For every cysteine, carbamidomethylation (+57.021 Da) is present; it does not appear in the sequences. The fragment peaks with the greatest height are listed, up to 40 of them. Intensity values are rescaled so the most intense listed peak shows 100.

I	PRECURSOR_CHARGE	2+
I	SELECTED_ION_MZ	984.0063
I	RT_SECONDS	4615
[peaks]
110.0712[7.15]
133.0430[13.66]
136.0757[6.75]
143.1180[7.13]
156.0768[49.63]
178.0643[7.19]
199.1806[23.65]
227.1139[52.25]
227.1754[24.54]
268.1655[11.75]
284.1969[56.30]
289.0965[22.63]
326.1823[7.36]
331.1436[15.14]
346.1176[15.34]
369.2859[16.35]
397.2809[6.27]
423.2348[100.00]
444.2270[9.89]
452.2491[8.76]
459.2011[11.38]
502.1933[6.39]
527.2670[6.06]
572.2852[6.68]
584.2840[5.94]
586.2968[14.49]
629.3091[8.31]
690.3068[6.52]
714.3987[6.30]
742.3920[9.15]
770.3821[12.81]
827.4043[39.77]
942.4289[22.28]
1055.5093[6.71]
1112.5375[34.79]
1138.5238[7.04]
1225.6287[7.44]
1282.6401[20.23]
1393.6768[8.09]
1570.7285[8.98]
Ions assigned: 110.0712 (imm. H) | 133.0430 (imm. C(cam)) | 136.0757 (imm. Y) | 156.0768 (y1) | 199.1806 (a2) | 227.1139 (y2) | 227.1754 (b2) | 268.1655 (internal PVA) | 284.1969 (b3) | 289.0965 (internal CQ) | 326.1823 (y3) | 331.1436 (internal GLC) | 346.1176 (internal CQG) | 369.2859 (a4) | 397.2809 (b4) | 423.2348 (y4) | 444.2270 (internal LGLC) | 459.2011 (internal GLCQ) | 586.2968 (y5) | 714.3987 (a7) | 742.3920 (b7) | 770.3821 (y7) | 827.4043 (y8) | 942.4289 (y9) | 1055.5093 (y10) | 1112.5375 (y11) | 1225.6287 (y12) | 1282.6401 (y13) | 1393.6768 (y14-NH3) | 1570.7285 (y15)
Peptide: LLGLCQGLGIDGPSYPVAH
Confidence: secure, 99%
Modifications: only the fixed ones; Mass error: -0.1 ppm; Explained intensity: 90%; Cleavages seen: 15 of 18; Precursor neutral mass: 1965.998 Da; Residues the ladder does not order: C5-Q6, P13-S14

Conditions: Organism(s): Homo sapiens. The sample: clinical group: histologically normal; time: adult; material: frontal cortex; extract: basic reversed-phase peptide fractionation; method: basic reversed-phase fractionation, LTQ Orbitrap Elite; fraction: 04. Fragmented by HCD.